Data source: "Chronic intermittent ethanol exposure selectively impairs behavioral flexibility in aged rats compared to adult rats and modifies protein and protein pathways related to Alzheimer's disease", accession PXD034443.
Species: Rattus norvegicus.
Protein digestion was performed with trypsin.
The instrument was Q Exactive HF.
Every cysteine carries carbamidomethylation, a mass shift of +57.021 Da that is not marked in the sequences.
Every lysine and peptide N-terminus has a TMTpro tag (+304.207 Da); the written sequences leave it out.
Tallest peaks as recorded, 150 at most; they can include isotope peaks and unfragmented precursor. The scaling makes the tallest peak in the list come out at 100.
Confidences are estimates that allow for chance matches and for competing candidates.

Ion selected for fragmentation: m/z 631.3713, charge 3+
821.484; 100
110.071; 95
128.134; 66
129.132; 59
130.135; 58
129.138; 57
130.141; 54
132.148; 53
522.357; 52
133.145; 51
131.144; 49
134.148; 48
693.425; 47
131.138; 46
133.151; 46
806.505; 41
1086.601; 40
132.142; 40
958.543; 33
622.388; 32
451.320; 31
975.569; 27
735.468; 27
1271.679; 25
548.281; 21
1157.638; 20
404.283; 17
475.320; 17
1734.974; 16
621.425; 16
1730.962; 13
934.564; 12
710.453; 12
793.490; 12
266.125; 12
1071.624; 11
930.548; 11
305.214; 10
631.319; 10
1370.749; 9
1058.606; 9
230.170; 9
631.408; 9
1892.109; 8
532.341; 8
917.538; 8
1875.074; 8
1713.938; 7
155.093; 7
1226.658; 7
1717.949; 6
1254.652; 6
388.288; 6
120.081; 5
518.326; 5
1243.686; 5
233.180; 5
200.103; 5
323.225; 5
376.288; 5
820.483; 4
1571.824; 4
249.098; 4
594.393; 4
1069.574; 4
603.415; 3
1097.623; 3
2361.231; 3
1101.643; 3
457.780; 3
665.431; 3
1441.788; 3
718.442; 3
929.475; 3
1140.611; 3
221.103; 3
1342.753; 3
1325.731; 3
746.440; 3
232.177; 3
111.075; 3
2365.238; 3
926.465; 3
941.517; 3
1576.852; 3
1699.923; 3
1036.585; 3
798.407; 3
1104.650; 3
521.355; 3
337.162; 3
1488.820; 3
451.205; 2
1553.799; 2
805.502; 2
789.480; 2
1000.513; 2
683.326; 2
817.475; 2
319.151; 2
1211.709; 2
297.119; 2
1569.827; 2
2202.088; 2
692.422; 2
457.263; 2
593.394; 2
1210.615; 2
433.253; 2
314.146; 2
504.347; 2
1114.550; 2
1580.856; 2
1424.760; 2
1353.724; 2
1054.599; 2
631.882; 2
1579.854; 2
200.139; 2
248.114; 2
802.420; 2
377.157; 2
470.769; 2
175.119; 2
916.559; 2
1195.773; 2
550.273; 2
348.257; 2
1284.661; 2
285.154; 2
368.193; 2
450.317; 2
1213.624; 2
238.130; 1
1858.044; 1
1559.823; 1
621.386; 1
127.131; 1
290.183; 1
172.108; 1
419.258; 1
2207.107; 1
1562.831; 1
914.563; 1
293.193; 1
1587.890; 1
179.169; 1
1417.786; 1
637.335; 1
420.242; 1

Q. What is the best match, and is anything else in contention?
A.
1. VAFAQHQANVAK - near certain

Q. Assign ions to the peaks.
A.
110.071  Imm-H
111.075  Imm-H 13C
120.081  Imm-F
127.131  reporter
128.134  reporter
129.132  reporter
129.138  reporter
130.135  reporter
130.141  reporter
131.138  reporter
131.144  reporter
132.142  reporter
132.148  reporter
133.145  reporter
133.151  reporter
134.148  reporter
172.108  internal AQ-CO
200.103  internal AQ
238.130  internal QH-CO
266.125  internal QH
285.154  internal ANV
305.214  tag ion
314.146  internal QAN
337.162  internal AQH
376.288  a1+
404.283  b1+
451.205  internal HQAN
451.320  y1+
470.769  b6-H2O++
475.320  b2+
504.347  y2-H2O+
522.357  y2+
594.393  a3+
603.415  y3-H2O+
621.425  y3+
622.388  b3+
665.431  a4+
693.425  b4+
718.442  y4-NH3+
735.468  y4+
789.480  y5-NH3+
793.490  a5+
806.505  y5+
821.484  b5+
917.538  y6-NH3+
930.548  a6+
934.564  y6+
941.517  b6-NH3+
958.543  b6+
1054.599  y7-NH3+
1058.606  a7+
1069.574  b7-NH3+
1071.624  y7+
1086.601  b7+
1140.611  b8-NH3+
1157.638  b8+
1243.686  a9+
1254.652  b9-NH3+
1271.679  b9+
1342.753  a10+
1353.724  b10-NH3+
1370.749  b10+
1417.786  y10+
1424.760  b11-NH3+
1441.788  b11+
1488.820  y11+
1892.109  p+

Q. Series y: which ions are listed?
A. y1, y2, y3, y4, y5, y6, y7, y10 and y11.

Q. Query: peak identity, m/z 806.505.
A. m/z 806.505 corresponds to y5+, i.e. the last 5 residues (ANVAK), charge 1+.

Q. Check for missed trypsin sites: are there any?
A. Zero missed sites.